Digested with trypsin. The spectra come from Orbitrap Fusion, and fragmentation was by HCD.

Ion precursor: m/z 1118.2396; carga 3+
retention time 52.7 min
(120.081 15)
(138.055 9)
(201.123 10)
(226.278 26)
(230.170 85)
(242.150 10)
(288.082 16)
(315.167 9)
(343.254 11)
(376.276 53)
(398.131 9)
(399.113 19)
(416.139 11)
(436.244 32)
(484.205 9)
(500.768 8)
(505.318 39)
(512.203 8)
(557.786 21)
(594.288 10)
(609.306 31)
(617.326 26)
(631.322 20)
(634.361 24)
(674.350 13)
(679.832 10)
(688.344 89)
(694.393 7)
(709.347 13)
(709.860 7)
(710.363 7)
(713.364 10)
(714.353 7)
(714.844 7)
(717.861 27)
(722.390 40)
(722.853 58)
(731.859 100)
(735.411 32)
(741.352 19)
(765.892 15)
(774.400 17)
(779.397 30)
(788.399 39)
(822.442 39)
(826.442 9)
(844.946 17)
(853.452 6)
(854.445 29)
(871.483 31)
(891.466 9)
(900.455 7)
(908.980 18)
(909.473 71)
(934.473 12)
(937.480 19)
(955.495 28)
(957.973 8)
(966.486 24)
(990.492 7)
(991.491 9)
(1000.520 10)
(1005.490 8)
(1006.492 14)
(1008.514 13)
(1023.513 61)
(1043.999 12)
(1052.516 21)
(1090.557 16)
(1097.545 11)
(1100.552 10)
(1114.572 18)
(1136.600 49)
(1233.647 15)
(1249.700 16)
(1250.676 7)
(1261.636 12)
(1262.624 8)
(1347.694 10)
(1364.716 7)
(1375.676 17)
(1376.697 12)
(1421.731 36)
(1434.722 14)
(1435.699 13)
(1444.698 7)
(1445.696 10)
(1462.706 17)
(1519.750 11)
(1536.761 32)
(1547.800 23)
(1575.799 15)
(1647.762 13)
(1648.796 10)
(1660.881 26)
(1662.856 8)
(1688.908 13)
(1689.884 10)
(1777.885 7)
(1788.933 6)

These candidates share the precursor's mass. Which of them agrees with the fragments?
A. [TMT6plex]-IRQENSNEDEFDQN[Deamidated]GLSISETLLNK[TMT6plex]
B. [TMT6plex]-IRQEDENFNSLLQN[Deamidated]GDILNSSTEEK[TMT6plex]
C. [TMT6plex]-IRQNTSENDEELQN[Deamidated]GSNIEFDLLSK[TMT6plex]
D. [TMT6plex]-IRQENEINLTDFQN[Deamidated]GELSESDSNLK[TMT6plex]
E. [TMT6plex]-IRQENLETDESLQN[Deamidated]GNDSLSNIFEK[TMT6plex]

B, namely [TMT6plex]-IRQEDENFNSLLQN[Deamidated]GDILNSSTEEK[TMT6plex]. For the b and y ions, the match counts are 5 for A, 32 for B, 3 for C, 3 for D and 3 for E.

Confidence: 0.90
Identified fragments: [(120.081, "imm(F)"), (201.123, "int. SL"), (230.170, "whole tag"), (242.150, "int. LQ"), (288.082, "int. N[Deamidated]GD"), (315.167, "int. NSL"), (343.254, "b1"), (376.276, "y1"), (416.139, "int. QN[Deamidated]GD"), (436.244, "b5++"), (500.768, "b6++"), (505.318, "y2"), (557.786, "b7++"), (617.326, "y3-NH3"), (631.322, "b8++"), (634.361, "y3"), (674.350, "y10-NH3++"), (679.832, "b9-NH3++"), (688.344, "b9++"), (722.853, "b10-H2O++"), (731.859, "b10++"), (735.411, "y4"), (779.397, "b11-H2O++"), (788.399, "b11++"), (822.442, "y5"), (844.946, "b12++"), (871.483, "b5"), (891.466, "y6-H2O"), (900.455, "b13-NH3++"), (908.980, "b13++"), (909.473, "y6"), (937.480, "y15-NH3++"), (957.973, "b14-NH3++"), (966.486, "b14++"), (1000.520, "b6"), (1006.492, "y7-NH3"), (1023.513, "y7"), (1043.999, "b16-NH3++"), (1052.516, "b16++"), (1097.545, "b7-NH3"), (1100.552, "b17-NH3++"), (1114.572, "b7"), (1136.600, "y8"), (1233.647, "a8"), (1249.700, "y9"), (1261.636, "b8"), (1347.694, "y10-NH3"), (1364.716, "y10"), (1375.676, "b9"), (1421.731, "y11"), (1434.722, "a10"), (1444.698, "b10-H2O"), (1445.696, "b10-NH3"), (1462.706, "b10"), (1519.750, "y12-NH3"), (1536.761, "y12"), (1547.800, "a11"), (1575.799, "b11"), (1777.885, "y14")]